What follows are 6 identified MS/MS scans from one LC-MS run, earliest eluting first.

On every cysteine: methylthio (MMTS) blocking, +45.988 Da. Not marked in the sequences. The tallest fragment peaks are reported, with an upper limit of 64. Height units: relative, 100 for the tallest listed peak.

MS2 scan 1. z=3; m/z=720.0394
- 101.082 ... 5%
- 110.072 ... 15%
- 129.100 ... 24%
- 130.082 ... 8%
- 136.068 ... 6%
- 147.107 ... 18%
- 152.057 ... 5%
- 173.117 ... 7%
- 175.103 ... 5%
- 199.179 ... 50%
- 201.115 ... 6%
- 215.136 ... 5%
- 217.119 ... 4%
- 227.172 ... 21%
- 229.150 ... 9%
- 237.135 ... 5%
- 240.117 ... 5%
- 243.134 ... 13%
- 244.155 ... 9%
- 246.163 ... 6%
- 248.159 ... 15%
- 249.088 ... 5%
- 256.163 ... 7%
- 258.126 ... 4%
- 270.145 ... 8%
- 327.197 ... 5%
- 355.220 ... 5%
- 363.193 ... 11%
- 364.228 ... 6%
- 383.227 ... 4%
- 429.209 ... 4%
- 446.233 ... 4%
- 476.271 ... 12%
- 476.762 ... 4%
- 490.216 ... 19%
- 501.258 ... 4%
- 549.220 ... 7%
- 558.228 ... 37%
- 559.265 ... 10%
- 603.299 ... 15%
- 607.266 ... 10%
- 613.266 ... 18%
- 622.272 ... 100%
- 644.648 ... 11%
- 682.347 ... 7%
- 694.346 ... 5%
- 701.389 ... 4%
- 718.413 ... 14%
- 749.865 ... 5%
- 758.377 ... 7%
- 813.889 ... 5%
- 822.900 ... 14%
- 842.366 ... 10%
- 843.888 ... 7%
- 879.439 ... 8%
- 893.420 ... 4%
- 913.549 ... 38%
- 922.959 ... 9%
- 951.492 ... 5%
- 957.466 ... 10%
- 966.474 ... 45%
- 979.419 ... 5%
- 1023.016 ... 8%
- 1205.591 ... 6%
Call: ILSSIEQKEEGRGNEQNVK, 0.90
Elemental formula: C89H152N28O34
Precursor mass error: -2.9 ppm
Measured neutral mass: 2157.096 Da
Residues the ladder does not order: K8-E10, G11-K19
Ions assigned:
m/z 129.100: y1-H2O
m/z 199.179: a2
m/z 227.172: b2
m/z 383.227: b4-H2O
m/z 501.258: y9++
m/z 644.648: y17+++
m/z 682.347: y18+++
m/z 694.346: y12++
m/z 749.865: y13-NH3++
m/z 758.377: y13++
m/z 813.889: y14-H2O++
m/z 822.900: y14++
m/z 879.439: y15++
m/z 922.959: y16++
m/z 957.466: y17-H2O++
m/z 966.474: y17++
m/z 1023.016: y18++

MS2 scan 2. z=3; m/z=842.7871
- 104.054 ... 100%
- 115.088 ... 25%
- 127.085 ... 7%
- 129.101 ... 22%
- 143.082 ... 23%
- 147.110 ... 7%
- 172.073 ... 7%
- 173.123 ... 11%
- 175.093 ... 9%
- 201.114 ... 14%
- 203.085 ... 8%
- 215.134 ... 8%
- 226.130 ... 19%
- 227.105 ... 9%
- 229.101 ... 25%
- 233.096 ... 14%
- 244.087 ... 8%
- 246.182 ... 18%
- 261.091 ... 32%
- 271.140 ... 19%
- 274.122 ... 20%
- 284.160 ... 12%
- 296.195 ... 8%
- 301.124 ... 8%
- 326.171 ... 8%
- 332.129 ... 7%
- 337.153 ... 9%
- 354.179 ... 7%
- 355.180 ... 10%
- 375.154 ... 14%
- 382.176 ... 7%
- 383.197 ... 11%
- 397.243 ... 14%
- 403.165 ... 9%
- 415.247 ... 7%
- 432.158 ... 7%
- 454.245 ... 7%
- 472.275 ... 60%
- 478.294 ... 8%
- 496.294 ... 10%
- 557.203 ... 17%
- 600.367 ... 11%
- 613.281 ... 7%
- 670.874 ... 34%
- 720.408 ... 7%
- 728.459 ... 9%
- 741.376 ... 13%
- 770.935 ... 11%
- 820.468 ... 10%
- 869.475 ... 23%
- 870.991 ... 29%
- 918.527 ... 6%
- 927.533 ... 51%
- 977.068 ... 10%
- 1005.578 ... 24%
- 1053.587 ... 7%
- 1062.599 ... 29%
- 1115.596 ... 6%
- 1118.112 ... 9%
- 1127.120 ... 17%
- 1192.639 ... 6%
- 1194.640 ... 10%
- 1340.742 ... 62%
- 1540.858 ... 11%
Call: AAMENGVLTVTVPKEEEKKPEVK, 0.99
Elemental formula: C110H188N28O37S
Precursor mass error: -0.6 ppm
Measured neutral mass: 2525.339 Da
Residues the ladder does not order: P13-K14, E15-K18, P20-E21, V22-K23
Ions assigned:
m/z 104.054: immonium M
m/z 115.088: a2
m/z 129.101: y1-H2O
m/z 143.082: b2
m/z 172.073: internal NG
m/z 203.085: internal AM
m/z 227.105: internal PE
m/z 233.096: internal ME-CO
m/z 246.182: y2
m/z 261.091: internal ME
m/z 271.140: internal NGV
m/z 274.122: b3
m/z 326.171: internal PEV
m/z 332.129: internal AME
m/z 397.243: internal VTVP
m/z 403.165: b4
m/z 432.158: internal MENG
m/z 472.275: y4
m/z 557.203: b6-NH3
m/z 600.367: y5
m/z 613.281: internal PKEEE
m/z 670.874: y11++
m/z 720.408: y12++
m/z 741.376: internal PKEEEK
m/z 770.935: y13++
m/z 820.468: y14++
m/z 870.991: y15++
m/z 918.527: y16-H2O++
m/z 927.533: y16++
m/z 977.068: y17++
m/z 1005.578: y18++
m/z 1053.587: y19-H2O++
m/z 1062.599: y19++
m/z 1115.596: y9
m/z 1118.112: y20-H2O++
m/z 1127.120: y20++
m/z 1192.639: y21++
m/z 1340.742: y11
m/z 1540.858: y13

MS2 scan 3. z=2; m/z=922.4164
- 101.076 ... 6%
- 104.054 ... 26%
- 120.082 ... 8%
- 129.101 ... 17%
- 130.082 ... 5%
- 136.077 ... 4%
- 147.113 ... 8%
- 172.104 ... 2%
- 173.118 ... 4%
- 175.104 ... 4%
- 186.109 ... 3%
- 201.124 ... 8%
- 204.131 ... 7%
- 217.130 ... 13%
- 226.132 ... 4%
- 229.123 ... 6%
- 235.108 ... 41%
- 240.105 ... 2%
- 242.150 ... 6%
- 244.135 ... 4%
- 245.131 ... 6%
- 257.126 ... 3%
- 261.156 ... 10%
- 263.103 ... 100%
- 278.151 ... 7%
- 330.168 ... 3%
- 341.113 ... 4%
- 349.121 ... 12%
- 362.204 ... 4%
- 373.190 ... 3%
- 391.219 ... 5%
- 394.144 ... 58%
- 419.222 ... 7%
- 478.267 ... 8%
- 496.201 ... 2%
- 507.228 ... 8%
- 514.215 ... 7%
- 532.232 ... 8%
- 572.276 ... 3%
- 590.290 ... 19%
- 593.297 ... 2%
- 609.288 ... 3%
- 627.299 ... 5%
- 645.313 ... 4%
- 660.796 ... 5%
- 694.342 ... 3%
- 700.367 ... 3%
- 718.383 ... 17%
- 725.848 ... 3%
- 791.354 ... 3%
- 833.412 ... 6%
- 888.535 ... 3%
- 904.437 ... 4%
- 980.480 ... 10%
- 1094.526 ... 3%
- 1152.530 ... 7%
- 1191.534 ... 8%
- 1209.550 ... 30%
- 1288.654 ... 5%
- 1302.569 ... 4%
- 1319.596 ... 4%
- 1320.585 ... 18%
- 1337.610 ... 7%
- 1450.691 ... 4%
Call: DFMIQGGDFDKGNGTGGK, 0.99
Elemental formula: C78H118N22O28S
Precursor mass error: -1.3 ppm
Measured neutral mass: 1842.818 Da
Residues the ladder does not order: D1-F2, G7-D8, G12-N13
Ions assigned:
m/z 104.054: immonium M
m/z 120.082: immonium F
m/z 129.101: y1-H2O
m/z 147.113: y1
m/z 235.108: a2
m/z 242.150: internal IQ
m/z 245.131: internal MI
m/z 261.156: y3
m/z 263.103: b2
m/z 362.204: y4
m/z 373.190: internal MIQ
m/z 394.144: b3
m/z 419.222: y5
m/z 507.228: b4
m/z 572.276: y7-H2O
m/z 590.290: y7
m/z 660.796: y14-NH3++
m/z 700.367: y8-H2O
m/z 718.383: y8
m/z 725.848: y15++
m/z 833.412: y9
m/z 980.480: y10
m/z 1152.530: y12
m/z 1191.534: y13-H2O
m/z 1209.550: y13
m/z 1319.596: y14-H2O
m/z 1320.585: y14-NH3
m/z 1337.610: y14
m/z 1450.691: y15

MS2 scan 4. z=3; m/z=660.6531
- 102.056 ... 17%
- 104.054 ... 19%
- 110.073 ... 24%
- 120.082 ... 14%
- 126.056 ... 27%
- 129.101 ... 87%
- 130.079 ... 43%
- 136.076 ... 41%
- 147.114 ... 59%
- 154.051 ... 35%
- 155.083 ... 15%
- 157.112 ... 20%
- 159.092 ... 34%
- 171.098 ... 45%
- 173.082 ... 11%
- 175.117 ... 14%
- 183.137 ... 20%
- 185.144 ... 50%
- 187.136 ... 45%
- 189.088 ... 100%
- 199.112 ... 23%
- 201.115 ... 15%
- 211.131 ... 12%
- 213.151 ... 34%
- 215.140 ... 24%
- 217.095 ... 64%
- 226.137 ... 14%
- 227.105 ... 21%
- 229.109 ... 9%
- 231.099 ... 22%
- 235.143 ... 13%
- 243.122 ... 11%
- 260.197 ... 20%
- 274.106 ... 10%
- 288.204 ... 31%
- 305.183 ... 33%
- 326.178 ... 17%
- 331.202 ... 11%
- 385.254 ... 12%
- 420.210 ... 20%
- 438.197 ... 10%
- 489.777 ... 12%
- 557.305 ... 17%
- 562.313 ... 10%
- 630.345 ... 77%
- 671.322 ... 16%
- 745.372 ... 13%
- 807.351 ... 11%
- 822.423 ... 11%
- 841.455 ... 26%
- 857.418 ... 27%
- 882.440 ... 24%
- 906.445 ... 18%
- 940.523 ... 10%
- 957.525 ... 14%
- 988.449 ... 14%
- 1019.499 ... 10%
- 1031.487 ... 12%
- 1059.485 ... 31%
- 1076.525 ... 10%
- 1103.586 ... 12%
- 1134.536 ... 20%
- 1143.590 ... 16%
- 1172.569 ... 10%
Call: SEGGPSGQHWVLDPIDGTK, 0.99
Elemental formula: C86H130N24O30
Precursor mass error: -0.5 ppm
Measured neutral mass: 1978.937 Da
Residues the ladder does not order: S1-E2, G4-W10, V11-L12, P14-I15, G17-T18
Ions assigned:
m/z 102.056: immonium E
m/z 110.073: immonium H
m/z 129.101: y1-H2O
m/z 147.114: y1
m/z 159.092: immonium W
m/z 189.088: a2
m/z 274.106: b3
m/z 305.183: y3
m/z 420.210: y4
m/z 630.345: y6
m/z 745.372: y7
m/z 882.440: y17++
m/z 957.525: y9
Probably mixed in: TIYVGNLPGDIR (2+), giving y1 175.117, b2 215.140, y2 288.204, y5 557.305, y8 841.455, y9 940.523, y10 1103.586

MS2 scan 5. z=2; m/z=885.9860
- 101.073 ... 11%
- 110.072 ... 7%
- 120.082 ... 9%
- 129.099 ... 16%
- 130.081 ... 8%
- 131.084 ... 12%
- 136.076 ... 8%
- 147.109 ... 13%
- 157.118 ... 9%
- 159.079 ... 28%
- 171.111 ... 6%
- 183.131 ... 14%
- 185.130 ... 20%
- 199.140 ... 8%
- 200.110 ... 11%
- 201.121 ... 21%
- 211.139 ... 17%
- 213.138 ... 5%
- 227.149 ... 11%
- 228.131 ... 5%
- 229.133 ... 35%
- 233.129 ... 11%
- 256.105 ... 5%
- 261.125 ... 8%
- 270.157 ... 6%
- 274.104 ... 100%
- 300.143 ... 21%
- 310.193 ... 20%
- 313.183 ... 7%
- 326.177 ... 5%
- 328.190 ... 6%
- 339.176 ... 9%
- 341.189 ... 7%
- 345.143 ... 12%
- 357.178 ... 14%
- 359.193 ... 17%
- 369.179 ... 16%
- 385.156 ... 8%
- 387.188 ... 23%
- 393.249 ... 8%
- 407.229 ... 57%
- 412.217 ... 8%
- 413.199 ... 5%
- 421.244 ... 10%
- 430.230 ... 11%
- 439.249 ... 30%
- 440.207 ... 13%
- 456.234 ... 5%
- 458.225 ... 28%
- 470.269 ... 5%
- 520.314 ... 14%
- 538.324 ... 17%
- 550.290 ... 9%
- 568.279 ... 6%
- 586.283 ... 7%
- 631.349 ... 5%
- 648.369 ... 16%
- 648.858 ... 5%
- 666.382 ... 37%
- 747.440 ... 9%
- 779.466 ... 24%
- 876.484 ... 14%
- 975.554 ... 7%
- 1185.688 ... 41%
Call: SADLAQPLVEVQIPYK, 0.99
Elemental formula: C81H131N19O25
Precursor mass error: +0.6 ppm
Taxon: Solanum tuberosum
Measured neutral mass: 1769.957 Da
Residues the ladder does not order: S1-A2, P7-L8, P14-K16
Ions assigned:
m/z 131.084: a2
m/z 136.076: immonium Y
m/z 159.079: b2
m/z 185.130: internal LA
m/z 233.129: internal PY-CO
m/z 261.125: internal PY
m/z 274.104: b3
m/z 357.178: internal EVQ
m/z 359.193: a4
m/z 369.179: b4-H2O
m/z 387.188: b4
m/z 407.229: y3
m/z 430.230: a5
m/z 458.225: b5
m/z 520.314: y4
m/z 538.324: internal PLVEV
m/z 586.283: b6
m/z 631.349: y5-NH3
m/z 648.369: y5
m/z 648.858: y11-NH3++
m/z 666.382: internal PLVEVQ
m/z 747.440: y6
m/z 876.484: y7
m/z 975.554: y8
m/z 1185.688: y10

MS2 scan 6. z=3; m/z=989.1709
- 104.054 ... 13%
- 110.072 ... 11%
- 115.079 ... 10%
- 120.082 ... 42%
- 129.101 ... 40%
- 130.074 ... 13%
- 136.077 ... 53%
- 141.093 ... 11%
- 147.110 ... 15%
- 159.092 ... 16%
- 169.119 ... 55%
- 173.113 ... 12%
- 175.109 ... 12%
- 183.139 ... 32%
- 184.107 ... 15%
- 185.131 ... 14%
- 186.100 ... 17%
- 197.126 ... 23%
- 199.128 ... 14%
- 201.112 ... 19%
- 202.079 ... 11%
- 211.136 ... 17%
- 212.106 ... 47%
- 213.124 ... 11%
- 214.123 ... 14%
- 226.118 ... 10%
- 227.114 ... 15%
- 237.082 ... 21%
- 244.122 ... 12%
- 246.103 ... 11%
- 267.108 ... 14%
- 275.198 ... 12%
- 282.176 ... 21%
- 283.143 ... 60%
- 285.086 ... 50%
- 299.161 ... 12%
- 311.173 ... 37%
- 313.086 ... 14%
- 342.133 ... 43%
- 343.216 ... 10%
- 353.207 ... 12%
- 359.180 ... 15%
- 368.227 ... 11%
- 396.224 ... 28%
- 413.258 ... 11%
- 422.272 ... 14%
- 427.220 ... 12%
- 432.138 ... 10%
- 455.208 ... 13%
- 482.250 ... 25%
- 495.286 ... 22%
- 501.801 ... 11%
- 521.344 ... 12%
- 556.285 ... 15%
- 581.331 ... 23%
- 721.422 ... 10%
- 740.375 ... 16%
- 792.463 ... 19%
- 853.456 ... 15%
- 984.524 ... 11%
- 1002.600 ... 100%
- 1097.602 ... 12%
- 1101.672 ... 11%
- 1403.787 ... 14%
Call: YCPNALVNMISNPVNSTVPIAAEVFKK, 0.90
Elemental formula: C132H213N33O38S3
Precursor mass error: -0.1 ppm
Measured neutral mass: 2964.491 Da
Residues the ladder does not order: Y1-V14, N15-T17, P19-I20, A22-E23, F25-K26
Ions assigned:
m/z 104.054: immonium M
m/z 120.082: immonium F
m/z 129.101: y1-H2O
m/z 136.077: immonium Y
m/z 147.110: y1
m/z 311.173: internal NPV
m/z 396.224: internal PNAL
m/z 422.272: y3
m/z 432.138: internal CPNA
m/z 501.801: y9++
m/z 521.344: y4
m/z 581.331: internal PIAAEV
m/z 721.422: y6
m/z 792.463: y7
m/z 1002.600: y9
m/z 1101.672: y10
m/z 1403.787: y13

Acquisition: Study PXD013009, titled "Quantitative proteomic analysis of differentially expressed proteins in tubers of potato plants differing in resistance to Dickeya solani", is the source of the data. The sample originates from Solanum tuberosum. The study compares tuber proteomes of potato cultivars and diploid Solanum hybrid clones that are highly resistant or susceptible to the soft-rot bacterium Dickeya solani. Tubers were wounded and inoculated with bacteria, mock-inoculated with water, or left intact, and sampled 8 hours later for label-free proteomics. Recorded for this sample: material: tuber tissue. Proteins were cut into peptides with trypsin. The measurements were made on Q Exactive.